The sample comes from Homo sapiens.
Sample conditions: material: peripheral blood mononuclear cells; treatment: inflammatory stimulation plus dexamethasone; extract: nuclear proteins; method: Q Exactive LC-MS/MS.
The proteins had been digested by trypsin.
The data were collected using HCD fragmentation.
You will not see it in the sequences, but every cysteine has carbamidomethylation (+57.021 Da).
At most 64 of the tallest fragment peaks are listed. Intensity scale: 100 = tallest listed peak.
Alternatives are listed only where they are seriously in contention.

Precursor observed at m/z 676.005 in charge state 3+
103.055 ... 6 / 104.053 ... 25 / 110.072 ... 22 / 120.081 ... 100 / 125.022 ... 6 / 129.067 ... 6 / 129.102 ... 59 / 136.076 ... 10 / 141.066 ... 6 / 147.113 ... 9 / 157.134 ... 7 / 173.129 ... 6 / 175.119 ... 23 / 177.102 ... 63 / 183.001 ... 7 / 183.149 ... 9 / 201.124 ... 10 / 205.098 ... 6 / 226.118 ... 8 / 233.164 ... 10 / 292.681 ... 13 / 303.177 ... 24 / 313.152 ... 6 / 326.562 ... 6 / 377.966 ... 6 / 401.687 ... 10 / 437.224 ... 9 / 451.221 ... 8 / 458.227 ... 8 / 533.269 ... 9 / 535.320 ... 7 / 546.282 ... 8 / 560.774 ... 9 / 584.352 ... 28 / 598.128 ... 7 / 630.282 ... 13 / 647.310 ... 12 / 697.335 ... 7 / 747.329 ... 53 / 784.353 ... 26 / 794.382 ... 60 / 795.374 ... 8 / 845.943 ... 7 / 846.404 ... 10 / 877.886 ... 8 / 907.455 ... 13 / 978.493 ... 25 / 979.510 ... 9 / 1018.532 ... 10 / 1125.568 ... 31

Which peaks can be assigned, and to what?
imm. M at 104.053 | imm. H at 110.072 | imm. F at 120.081 | y1 at 175.119 | a2 at 177.102 | b2 at 205.098 | y2 at 303.177 | b7^2 at 401.687 | b8^2 at 451.221 | y4 at 533.269 | y5-17 at 630.282 | y5 at 647.310 | b7-18 at 784.353 | y6 at 794.382 | y14^2 at 845.943 | y7 at 907.455 | y8 at 978.493 | y9 at 1125.568

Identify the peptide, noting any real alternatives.
GFMSNKHVFAIFNTEQR 99%

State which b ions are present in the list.
b2, b7 and b8.

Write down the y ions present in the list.
y1, y2, y4, y5, y6, y7, y8, y9 and y14.

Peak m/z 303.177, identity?
That peak, m/z 303.177, is y2: the last 2 residues (QR), charge 1+.

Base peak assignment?
Peak at m/z 120.081, assigned imm. F: the immonium ion of phenylalanine.